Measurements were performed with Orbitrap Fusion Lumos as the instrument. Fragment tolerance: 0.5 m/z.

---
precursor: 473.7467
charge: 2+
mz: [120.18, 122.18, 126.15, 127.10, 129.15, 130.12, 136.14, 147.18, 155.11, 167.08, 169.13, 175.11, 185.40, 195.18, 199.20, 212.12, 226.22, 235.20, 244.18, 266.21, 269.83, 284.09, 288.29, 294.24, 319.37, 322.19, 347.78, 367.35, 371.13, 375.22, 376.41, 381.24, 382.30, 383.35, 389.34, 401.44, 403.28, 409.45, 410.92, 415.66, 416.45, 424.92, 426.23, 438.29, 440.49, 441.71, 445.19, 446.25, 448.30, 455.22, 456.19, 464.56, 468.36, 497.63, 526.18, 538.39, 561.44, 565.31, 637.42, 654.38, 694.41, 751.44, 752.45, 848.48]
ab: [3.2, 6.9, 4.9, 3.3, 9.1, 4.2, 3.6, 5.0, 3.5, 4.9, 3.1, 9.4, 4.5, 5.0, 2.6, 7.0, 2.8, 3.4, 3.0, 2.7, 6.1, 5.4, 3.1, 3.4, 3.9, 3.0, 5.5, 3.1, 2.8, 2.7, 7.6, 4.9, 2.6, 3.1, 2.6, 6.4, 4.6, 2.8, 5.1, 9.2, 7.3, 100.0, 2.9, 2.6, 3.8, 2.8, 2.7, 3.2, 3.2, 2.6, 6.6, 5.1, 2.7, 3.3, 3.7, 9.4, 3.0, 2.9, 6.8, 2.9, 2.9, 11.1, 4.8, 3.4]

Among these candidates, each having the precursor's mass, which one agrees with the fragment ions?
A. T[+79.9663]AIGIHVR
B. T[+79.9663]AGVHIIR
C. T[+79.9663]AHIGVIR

B: T[+79.9663]AGVHIIR. b and y ions matched: 5 for A, 11 for B and 5 for C.

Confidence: secure, 99%
Annotated peaks: y1 +R 175.11, y2 +I 288.29, y3 +I 401.44, y4 +H 538.39, y5 +V 637.42, y6 +G 694.41, b2-H3PO4 155.11, b2-H2O 235.20, b3-H3PO4 212.12, b5-H3PO4 448.30, b6-H3PO4 561.44, parent-H3PO4²⁺ 424.92